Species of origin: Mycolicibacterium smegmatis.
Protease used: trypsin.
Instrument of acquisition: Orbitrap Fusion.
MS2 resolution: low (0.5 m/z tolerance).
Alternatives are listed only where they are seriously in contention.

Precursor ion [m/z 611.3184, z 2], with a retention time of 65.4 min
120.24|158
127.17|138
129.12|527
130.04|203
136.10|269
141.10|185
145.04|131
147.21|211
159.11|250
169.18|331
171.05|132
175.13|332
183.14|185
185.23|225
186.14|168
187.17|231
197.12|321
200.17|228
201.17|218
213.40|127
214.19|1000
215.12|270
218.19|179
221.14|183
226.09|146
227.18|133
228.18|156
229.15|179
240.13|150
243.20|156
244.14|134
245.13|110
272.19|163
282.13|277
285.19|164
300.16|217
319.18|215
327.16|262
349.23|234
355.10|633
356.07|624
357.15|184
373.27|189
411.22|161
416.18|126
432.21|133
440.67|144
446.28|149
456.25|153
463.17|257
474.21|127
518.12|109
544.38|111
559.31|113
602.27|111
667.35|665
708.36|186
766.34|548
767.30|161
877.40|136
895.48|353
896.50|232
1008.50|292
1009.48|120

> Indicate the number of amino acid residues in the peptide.
Length: 11 residues.

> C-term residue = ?
Lysine (K)

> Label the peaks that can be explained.
mz,ion
214.19,b2+
667.35,y6+
766.34,y7+
129.12,y1-H2O+
895.48,y8+
197.12,b2-NH3+
1008.50,y9+
327.16,b3+
463.17,y4+
349.23,y3+
896.50,y8+ iso1
200.17,y2-H2O+
147.21,y1+
218.19,y2+
767.30,y7+ iso1
456.25,b4+
877.40,y8-H2O+
1009.48,y9+ iso1
602.27,prec-H2O++

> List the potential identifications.
VNLEVGFNMAK [99%]

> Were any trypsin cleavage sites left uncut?
Zero.

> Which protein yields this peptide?
FAD dependent oxidoreductase (MSMEI_0621, I7FWQ6), residues 424 to 434.